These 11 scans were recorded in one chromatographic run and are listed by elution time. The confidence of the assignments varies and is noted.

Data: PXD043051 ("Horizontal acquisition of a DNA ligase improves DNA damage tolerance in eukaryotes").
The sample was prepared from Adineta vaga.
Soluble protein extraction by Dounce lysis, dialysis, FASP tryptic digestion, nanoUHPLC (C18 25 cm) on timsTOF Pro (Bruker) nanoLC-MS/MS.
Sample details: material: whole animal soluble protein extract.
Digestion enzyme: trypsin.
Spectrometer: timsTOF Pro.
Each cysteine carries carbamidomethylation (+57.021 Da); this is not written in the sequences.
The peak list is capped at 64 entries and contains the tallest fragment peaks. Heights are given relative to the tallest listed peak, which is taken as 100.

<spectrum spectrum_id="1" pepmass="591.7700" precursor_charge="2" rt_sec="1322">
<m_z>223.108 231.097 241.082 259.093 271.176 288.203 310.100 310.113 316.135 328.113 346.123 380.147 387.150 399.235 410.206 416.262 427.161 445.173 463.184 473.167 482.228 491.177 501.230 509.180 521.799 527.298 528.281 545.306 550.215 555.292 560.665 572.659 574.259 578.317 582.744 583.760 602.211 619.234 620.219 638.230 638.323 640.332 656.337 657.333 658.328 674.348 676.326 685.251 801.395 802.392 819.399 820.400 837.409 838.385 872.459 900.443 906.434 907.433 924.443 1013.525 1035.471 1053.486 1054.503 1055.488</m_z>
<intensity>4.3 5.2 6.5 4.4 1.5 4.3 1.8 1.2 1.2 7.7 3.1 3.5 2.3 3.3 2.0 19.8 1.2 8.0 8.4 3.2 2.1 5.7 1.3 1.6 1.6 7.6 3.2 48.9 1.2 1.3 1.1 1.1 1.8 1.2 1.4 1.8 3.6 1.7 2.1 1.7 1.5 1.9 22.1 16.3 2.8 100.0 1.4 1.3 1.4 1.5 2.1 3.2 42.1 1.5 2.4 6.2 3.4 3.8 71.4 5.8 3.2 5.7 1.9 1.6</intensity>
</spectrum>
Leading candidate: EESYEEQIR [0.99]
Error: +4.6 ppm | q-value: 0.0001 | Precursor neutral mass: 1181.525 Da | Order not shown by the fragments: I8-R9
Fragment assignments: y2 at 288.203, y3 at 416.262, y4 at 545.306, y5 at 674.348, y6 at 837.409, y7 at 924.443, y8 at 1053.486, b2 at 259.093, b3 at 346.123, b5 at 638.230, y2-17 at 271.176, y3-17 at 399.235, y4-18 at 527.298, y4-17 at 528.281, y5-18 at 656.337, y6-18 at 819.399, y6-18^2 at 410.206, y7-18 at 906.434, y8-18 at 1035.471, b2-18 at 241.082, b3-18 at 328.113, b4-18 at 491.177, b5-18 at 620.219, a2 at 231.097, int ESY at 380.147, int EEQ at 387.150, int YEEQ at 550.215, y7-18+i at 907.433

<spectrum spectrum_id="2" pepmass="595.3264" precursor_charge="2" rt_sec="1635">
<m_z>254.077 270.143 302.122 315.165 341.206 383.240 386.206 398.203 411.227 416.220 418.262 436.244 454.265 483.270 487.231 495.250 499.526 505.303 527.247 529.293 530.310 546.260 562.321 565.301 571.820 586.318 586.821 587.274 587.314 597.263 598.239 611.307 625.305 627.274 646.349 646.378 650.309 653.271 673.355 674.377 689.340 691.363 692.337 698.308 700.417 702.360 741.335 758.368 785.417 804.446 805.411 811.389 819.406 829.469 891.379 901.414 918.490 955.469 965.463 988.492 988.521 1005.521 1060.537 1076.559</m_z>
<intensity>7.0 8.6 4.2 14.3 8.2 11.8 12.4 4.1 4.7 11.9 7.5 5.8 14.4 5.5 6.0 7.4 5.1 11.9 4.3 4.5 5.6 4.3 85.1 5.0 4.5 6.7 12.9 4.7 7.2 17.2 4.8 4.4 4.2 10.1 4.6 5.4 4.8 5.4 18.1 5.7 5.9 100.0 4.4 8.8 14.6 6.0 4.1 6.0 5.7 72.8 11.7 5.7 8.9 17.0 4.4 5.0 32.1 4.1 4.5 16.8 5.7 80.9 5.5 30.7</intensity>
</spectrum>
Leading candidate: LASNLEGSGITK [0.99]
Error: +2.7 ppm | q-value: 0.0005 | Precursor neutral mass: 1188.638 Da | Order not shown by the fragments: S8-K12
Fragment assignments: y5 at 505.303, y6 at 562.321, y7 at 691.363, y8 at 804.446, y9 at 918.490, y10 at 1005.521, y11 at 1076.559, b4 at 386.206, y7-18 at 673.355, y10-17 at 988.492, b6-17 at 611.307, b9-18 at 811.389, parent-18^2 at 586.318, int SNL at 315.165

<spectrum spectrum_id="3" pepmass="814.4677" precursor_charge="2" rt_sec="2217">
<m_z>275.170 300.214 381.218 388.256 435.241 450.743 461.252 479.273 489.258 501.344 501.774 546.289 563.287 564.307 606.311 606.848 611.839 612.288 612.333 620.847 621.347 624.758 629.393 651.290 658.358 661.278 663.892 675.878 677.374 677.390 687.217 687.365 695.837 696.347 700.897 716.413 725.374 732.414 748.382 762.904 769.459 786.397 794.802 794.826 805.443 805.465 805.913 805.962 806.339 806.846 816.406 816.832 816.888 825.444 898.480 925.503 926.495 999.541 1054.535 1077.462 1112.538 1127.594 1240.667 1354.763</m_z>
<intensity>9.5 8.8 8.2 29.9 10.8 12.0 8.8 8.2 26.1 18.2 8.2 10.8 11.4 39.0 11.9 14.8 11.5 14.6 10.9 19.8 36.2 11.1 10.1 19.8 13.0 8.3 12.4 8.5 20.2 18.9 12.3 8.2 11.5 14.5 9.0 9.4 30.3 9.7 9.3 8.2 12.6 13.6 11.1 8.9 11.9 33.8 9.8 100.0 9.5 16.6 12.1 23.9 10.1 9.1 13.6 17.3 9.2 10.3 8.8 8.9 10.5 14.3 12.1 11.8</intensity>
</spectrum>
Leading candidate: QFGRPLAQTQLIQK [0.90]
Error: +0.2 ppm | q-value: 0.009 | Precursor neutral mass: 1626.921 Da | Order not shown by the fragments: Q1-R4, P5-Q8, Q13-K14
Fragment assignments: y2 at 275.170, y3 at 388.256, y4 at 501.344, y5 at 629.393, b4 at 489.258, b8 at 898.480, b9 at 999.541, b10 at 1127.594, b10^2 at 564.307, b11 at 1240.667, b11^2 at 620.847, b12^2 at 677.390, b11-18^2 at 611.839, b11-17^2 at 612.333, b13-18^2 at 732.414, parent-18^2 at 805.465, parent-17^2 at 805.962

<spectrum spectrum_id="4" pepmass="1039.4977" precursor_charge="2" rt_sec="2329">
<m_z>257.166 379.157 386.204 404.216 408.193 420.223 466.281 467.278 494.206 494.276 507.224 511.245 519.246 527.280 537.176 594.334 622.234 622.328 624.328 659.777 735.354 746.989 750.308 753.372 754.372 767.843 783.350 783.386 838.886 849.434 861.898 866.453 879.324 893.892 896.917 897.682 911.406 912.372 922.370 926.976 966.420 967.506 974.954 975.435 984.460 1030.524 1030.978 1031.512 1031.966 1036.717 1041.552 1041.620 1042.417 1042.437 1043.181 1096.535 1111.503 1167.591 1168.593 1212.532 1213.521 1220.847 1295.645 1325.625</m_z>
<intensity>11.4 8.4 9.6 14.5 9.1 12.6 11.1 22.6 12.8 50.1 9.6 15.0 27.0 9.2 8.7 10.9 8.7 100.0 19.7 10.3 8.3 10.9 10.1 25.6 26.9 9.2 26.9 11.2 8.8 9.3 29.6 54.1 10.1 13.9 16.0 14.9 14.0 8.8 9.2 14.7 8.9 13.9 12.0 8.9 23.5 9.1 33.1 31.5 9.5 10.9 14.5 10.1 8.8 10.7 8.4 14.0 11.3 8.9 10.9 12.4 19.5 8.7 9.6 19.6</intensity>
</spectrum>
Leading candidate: ITAAHQMLTEAQTYDEQK [0.99]
Error: +1.1 ppm | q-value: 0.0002 | Precursor neutral mass: 2076.981 Da | Order not shown by the fragments: I1-A3, A4-H5, T13-Y14, E16-K18
Fragment assignments: y3 at 404.216, y4 at 519.246, y6 at 783.350, y7 at 911.406, y9 at 1111.503, y10 at 1212.532, y11 at 1325.625, y15^2 at 896.917, b5 at 494.276, b6 at 622.328, b7 at 753.372, b8 at 866.453, b9 at 967.506, b10 at 1096.535, b11 at 1167.591, b12 at 1295.645, y3-18 at 386.204, b7-18 at 735.354, b8-17 at 849.434, b16-17^2 at 893.892, a5 at 466.281, a6 at 594.334, parent-17^2 at 1030.978, b11+i at 1168.593

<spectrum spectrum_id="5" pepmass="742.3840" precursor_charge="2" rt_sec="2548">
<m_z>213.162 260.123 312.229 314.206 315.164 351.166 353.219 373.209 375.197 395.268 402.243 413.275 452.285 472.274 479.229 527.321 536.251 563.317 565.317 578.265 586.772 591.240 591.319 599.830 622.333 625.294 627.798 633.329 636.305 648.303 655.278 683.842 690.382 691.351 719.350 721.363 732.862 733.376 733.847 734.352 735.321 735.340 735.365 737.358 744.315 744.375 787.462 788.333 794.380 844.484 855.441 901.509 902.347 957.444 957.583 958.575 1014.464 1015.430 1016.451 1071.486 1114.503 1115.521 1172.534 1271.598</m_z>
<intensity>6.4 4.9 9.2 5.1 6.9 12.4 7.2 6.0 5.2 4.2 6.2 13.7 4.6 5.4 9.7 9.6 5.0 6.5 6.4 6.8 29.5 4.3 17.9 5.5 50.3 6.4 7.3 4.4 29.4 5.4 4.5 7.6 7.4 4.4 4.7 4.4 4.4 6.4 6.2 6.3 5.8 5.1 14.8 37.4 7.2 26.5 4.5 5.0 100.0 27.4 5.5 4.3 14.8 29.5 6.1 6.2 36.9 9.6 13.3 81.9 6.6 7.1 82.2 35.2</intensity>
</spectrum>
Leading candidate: VLVTGGYNDMTSVK [0.90]
Error: +9.8 ppm | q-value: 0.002 | Precursor neutral mass: 1482.753 Da | Order not shown by the fragments: V1-L2, N8-K14
Fragment assignments: y7 at 794.380, y8 at 957.444, y8^2 at 479.229, y9 at 1014.464, y10 at 1071.486, y10^2 at 536.251, y11 at 1172.534, y11^2 at 586.772, y12 at 1271.598, y12^2 at 636.305, b2 at 213.162, b3 at 312.229, b4 at 413.275, b6 at 527.321, b7 at 690.382, y11-17^2 at 578.265, y12-17^2 at 627.798, y13-18^2 at 683.842, b4-18 at 395.268, b5-18 at 452.285, parent-18^2 at 733.376

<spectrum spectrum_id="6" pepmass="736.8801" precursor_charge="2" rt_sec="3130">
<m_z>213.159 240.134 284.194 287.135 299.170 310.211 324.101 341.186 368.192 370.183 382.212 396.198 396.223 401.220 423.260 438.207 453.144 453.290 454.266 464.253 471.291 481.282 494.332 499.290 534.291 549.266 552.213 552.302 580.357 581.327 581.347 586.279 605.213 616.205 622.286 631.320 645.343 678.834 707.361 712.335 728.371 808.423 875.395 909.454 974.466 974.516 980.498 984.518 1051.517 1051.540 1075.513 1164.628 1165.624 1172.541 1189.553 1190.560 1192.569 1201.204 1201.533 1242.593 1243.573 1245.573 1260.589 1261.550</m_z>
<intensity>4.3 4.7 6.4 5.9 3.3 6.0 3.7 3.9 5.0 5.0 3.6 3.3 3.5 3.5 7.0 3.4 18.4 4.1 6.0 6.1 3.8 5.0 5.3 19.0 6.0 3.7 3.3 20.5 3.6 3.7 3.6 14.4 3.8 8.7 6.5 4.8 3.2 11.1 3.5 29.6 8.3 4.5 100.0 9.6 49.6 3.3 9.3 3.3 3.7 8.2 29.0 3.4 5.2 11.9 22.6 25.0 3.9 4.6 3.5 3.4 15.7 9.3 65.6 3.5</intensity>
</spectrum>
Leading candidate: VLANTVYCEYIK [0.99]
Error: +5.1 ppm | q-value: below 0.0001 | Precursor neutral mass: 1471.746 Da | Order not shown by the fragments: V1-L2, Y10-K12
Fragment assignments: y3 at 423.260, y4 at 552.302, y5 at 712.335, y6 at 875.395, y6^2 at 438.207, y7 at 974.466, y8 at 1075.513, y9 at 1189.553, y10 at 1260.589, b2 at 213.159, b3 at 284.194, b5 at 499.290, y4-18 at 534.291, y9-17 at 1172.541, y9-18^2 at 586.279, y10-18 at 1242.593, y10-17 at 1243.573, y10-17^2 at 622.286, y11-17^2 at 678.834, b5-18 at 481.282, b6-17 at 581.327, a5 at 471.291, parent-17^2 at 728.371, int ANT at 287.135, int LAN at 299.170, int YC at 324.101, int YCE at 453.144, int VYCE at 552.213, int YCEY at 616.205, y9+i at 1190.560

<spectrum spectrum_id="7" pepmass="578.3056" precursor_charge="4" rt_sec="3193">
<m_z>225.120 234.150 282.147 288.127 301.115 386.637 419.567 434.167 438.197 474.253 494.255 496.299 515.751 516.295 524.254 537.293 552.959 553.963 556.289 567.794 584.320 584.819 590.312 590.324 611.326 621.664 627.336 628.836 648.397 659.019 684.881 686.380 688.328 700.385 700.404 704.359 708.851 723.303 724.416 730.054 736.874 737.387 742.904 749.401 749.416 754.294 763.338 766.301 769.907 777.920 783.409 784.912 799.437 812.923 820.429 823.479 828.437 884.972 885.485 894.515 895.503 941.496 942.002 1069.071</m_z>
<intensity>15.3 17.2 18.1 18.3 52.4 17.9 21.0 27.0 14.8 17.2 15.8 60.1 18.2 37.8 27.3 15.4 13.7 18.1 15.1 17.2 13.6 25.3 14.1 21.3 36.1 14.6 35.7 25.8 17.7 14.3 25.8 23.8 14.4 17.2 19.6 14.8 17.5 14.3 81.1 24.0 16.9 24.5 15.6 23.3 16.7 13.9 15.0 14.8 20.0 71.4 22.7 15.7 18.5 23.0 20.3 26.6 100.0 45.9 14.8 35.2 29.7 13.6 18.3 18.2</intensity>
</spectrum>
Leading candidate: NADIQLTGELSHHAVLDAIHR [0.99]
Error: +2.4 ppm | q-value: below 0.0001 | Precursor neutral mass: 2309.193 Da | Order not shown by the fragments: N1-D3, I4-Q5, L10-S11, A18-R21
Fragment assignments: y4 at 496.299, y5 at 611.326, y6 at 724.416, y7 at 823.479, y8 at 894.515, y9^2 at 516.295, y10^2 at 584.819, y12^2 at 684.881, y13^2 at 749.401, y14^2 at 777.920, y15^2 at 828.437, y16^2 at 884.972, y16^3 at 590.324, b3 at 301.115, b13^2 at 708.851, b5-18 at 524.254

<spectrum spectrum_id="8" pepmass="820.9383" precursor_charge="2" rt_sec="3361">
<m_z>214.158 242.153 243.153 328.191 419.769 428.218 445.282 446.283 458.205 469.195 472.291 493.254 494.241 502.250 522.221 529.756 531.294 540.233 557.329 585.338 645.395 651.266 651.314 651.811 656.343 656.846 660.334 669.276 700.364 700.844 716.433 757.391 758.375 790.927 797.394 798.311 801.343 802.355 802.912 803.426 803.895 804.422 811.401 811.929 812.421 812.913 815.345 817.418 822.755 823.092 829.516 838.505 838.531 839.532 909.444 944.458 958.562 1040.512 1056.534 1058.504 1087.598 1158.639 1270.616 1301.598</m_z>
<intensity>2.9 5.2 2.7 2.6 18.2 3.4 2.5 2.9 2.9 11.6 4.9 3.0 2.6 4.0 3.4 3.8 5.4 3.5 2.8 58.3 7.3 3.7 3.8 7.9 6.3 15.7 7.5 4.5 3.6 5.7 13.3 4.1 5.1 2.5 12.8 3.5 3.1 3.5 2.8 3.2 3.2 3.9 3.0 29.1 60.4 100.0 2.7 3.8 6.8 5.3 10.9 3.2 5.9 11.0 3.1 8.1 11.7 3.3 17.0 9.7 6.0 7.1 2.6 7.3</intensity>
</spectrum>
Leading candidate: QVEDLLSRDPLAER [0.60]; something unlisted [0.40]
Precursor neutral mass: 1639.862 Da
Fragment assignments: y5 at 585.338, y6 at 700.364, b9 at 1056.534, parent-18^2 at 811.929, parent-17^2 at 812.421

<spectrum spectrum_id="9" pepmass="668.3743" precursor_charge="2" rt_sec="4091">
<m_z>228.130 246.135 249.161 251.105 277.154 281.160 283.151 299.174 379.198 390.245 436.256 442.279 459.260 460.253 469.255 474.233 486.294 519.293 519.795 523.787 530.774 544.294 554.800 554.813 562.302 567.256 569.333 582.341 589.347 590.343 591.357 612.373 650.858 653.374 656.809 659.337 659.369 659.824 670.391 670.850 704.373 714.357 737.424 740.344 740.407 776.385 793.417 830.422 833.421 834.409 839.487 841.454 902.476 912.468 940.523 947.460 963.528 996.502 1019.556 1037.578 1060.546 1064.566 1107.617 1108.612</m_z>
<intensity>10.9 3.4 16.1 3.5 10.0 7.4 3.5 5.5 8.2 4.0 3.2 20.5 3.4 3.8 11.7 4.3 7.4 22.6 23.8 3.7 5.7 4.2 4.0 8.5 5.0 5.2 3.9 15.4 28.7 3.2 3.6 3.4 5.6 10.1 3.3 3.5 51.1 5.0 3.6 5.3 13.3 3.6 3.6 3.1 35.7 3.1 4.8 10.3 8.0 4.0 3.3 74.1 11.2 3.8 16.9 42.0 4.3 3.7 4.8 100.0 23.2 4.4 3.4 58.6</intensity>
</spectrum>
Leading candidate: QVAPVTSALFFR [0.99]
Error: -0.5 ppm | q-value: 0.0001 | Precursor neutral mass: 1334.734 Da | Order not shown by the fragments: Q1-V2, F10-R12
Fragment assignments: y3 at 469.255, y4 at 582.341, y5 at 653.374, y6 at 740.407, y7 at 841.454, y8 at 940.523, y9 at 1037.578, y9^2 at 519.293, y10 at 1108.612, y10^2 at 554.813, b2 at 228.130, b3 at 299.174, y9-18 at 1019.556, b3-18 at 281.160, b4-17 at 379.198, parent-18^2 at 659.369, y9^2+i at 519.795
Probable co-eluting peptide: YLLNEDFPGIR, 2+, precursor 668.85. Ions: b2 at 277.154, y4 at 442.279, y5 at 589.347, y6 at 704.373, y8 at 947.460, y9 at 1060.546

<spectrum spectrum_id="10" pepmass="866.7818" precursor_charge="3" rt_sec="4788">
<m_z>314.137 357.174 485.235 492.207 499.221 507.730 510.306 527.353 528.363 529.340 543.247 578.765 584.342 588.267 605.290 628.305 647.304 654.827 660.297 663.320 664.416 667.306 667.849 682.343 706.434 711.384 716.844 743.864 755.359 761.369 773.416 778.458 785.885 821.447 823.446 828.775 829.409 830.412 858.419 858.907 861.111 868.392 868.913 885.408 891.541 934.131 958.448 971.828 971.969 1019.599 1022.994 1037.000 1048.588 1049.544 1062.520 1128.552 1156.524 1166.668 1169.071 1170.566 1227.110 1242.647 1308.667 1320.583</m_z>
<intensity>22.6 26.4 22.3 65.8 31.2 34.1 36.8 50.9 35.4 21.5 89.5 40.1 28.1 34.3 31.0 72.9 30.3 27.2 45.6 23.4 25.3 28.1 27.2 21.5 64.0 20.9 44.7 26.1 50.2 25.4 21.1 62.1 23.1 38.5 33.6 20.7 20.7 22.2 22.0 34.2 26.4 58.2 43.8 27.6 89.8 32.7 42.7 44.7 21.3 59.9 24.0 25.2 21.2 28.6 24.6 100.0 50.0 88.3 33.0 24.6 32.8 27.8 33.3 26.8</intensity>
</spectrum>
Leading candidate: DRENIEQEAAYLFQLNHPGILK [0.99]
Error: -0.1 ppm | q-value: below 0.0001 | Precursor neutral mass: 2597.324 Da | Order not shown by the fragments: D1-I5, E6-Q7, P18-K22
Fragment assignments: y5 at 527.353, y6 at 664.416, y7 at 778.458, y8 at 891.541, y9 at 1019.599, y9^2 at 510.306, y10 at 1166.668, b5 at 628.305, b7 at 885.408, b8^2 at 507.730, b9^2 at 543.247, b10 at 1156.524, b10^2 at 578.765, b11^2 at 660.297, b12^2 at 716.844, parent-17^3 at 861.111, int ENI at 357.174, int NIEQ at 485.235

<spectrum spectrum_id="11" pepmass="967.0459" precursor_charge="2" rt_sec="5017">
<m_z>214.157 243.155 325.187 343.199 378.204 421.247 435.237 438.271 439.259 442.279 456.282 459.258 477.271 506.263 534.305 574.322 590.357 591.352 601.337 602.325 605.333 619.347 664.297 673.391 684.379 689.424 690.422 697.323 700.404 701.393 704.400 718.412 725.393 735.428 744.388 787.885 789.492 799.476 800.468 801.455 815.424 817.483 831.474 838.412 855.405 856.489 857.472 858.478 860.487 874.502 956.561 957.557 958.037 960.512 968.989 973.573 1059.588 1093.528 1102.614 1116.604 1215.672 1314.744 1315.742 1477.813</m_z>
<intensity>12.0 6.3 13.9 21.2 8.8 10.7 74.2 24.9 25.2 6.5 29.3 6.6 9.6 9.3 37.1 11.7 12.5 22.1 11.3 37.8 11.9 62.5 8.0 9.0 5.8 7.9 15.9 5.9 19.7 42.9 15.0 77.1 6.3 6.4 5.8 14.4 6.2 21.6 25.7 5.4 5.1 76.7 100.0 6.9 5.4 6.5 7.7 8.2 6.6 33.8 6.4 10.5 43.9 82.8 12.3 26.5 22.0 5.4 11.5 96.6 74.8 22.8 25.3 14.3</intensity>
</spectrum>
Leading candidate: QITLYVVGVEPSIVPYR [0.99]
Error: +2.7 ppm | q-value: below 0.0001 | Precursor neutral mass: 1932.077 Da | Order not shown by the fragments: Q1-T3, P11-I13, P15-R17
Fragment assignments: y3 at 435.237, y4 at 534.305, y7 at 831.474, y8 at 960.512, y9 at 1059.588, y10 at 1116.604, y11 at 1215.672, y12 at 1314.744, y13 at 1477.813, b3 at 343.199, b4 at 456.282, b5 at 619.347, b6 at 718.412, b7 at 817.483, b8 at 874.502, b9 at 973.573, b10 at 1102.614, b3-18 at 325.187, b4-18 at 438.271, b4-17 at 439.259, b5-18 at 601.337, b5-17 at 602.325, b6-18 at 700.404, b6-17 at 701.393, b7-18 at 799.476, b7-17 at 800.468, b8-18 at 856.489, b8-17 at 857.472, b9-17 at 956.561, a2 at 214.157, a5 at 591.352, a6 at 690.422, a7 at 789.492, parent-18^2 at 958.037, int TLY at 378.204, int TLYV at 477.271, b8-17+i at 858.478, y12+i at 1315.742